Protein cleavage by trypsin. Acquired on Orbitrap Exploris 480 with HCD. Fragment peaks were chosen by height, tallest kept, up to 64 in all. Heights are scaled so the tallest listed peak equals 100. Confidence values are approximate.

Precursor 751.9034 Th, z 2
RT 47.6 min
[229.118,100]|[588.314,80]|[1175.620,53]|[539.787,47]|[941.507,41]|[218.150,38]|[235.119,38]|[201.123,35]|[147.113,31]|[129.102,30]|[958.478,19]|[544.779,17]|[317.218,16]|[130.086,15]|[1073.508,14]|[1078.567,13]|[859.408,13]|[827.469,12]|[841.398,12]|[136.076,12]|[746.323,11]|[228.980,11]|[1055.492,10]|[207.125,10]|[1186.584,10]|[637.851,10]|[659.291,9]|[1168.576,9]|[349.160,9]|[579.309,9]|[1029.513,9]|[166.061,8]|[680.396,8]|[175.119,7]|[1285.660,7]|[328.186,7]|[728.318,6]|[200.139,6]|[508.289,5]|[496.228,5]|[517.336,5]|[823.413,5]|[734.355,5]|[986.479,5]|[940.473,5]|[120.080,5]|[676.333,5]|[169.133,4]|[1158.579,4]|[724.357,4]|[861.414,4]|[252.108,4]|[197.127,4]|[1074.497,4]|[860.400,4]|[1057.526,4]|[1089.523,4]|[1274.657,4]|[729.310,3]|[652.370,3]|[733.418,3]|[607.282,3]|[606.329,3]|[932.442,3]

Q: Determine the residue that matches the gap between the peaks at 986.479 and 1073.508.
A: The peaks are 87.029 apart, matching serine (S) with residue mass 87.032.

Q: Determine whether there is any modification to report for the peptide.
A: None.

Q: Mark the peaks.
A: 229.118 b2, 588.314 y10(2+), 1175.620 y10, 539.787 y9(2+), 941.507 y8, 218.150 y2, 235.119 int(PH), 201.123 a2, 147.113 y1, 129.102 y1-18, 958.478 a8, 317.218 y3, 130.086 y1-17, 1073.508 b9, 1078.567 y9, 827.469 y7, 136.076 imm. Y, 746.323 int(PHNFYS), 1055.492 b9-18, 207.125 int(PH-28), 1186.584 b10, 637.851 y11(2+), 659.291 int(PHNFY), 1168.576 b10-18, 349.160 int(PHN), 579.309 y10-18(2+), 680.396 y6, 1285.660 b11, 328.186 b3, 200.139 y2-18, 496.228 int(PHNF), 517.336 y5, 823.413 b7, 986.479 b8, 120.080 imm. F, 676.333 b6, 169.133 int(VP-28), 1158.579 y10-17, 252.108 int(HN), 197.127 int(VP)

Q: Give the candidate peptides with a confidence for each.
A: VEVPHNFYSIVAK (confidence 99%)

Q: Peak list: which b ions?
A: b2, b3, b6, b7, b8, b9, b10 and b11.

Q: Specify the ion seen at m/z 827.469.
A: For m/z 827.469, the assignment is y7: the last 7 residues (FYSIVAK), charge 1+.

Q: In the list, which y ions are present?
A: y1, y2, y3, y5, y6, y7, y8, y9, y10 and y11.